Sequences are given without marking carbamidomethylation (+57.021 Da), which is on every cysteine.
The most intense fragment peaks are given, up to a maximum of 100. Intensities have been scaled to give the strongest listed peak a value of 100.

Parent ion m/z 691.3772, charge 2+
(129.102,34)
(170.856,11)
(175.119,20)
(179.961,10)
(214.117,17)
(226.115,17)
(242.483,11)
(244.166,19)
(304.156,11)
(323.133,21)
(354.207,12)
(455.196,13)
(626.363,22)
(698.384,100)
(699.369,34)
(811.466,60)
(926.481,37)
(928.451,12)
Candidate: VNNKDLPSPIER, 90%
PTMs: none
Formula: C59H100N18O20
Precursor mass error: +2.7 ppm
Observed mass: 1380.740 Da
Fragment matches:
175.119: y_1
214.117: b_2
304.156: y_2
698.384: y_6
811.466: y_7
926.481: y_8

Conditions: Sample from Mus musculus. Proteins were proteolysed with trypsin. Measured on LTQ Orbitrap Velos (HCD).